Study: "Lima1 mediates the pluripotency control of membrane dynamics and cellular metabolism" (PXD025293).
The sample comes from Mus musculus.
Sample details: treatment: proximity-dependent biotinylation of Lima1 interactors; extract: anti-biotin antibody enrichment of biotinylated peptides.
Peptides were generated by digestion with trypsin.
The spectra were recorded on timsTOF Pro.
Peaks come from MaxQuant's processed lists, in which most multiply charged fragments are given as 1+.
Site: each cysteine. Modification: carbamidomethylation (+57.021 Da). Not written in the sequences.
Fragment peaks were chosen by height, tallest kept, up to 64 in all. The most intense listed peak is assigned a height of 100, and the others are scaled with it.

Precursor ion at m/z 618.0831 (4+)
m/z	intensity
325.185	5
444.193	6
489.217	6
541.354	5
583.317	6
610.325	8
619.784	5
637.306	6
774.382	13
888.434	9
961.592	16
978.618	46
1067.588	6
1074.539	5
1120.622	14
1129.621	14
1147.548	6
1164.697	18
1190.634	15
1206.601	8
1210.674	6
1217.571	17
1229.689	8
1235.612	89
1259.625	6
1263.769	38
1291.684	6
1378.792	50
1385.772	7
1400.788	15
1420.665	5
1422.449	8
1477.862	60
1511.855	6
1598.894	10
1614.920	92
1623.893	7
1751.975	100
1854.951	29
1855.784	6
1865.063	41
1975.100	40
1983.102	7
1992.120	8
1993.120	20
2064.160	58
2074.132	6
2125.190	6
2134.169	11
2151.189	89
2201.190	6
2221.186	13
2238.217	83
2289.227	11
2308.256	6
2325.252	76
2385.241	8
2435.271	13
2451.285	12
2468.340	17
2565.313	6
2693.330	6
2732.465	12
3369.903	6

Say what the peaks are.
y4: 541.35
y8: 978.62
y9 +W: 1164.70
y10 +V: 1263.77
y11 +D: 1378.79
y12 +V: 1477.86
y13 +H: 1614.92
y14 +H: 1751.98
y15 +L: 1865.06
y16 +Q: 1993.12
y17 +A: 2064.16
y18 +S: 2151.19
y19 +S: 2238.22
y20 +S: 2325.25
y8-NH3: 961.59
y16-H2O: 1975.10
y18-NH3: 2134.17
y18-NH3(2+): 1067.59
y19-NH3: 2221.19
int. PLN: 325.19
int. HHVD: 489.22

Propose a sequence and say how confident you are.
GSSSSAQLHHVDVWPLNLLRPR
Match confidence: 99%

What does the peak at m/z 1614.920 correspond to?
Peak m/z 1614.920 -> y13: the last 13 residues (HVDVWPLNLLRPR), charge 1+.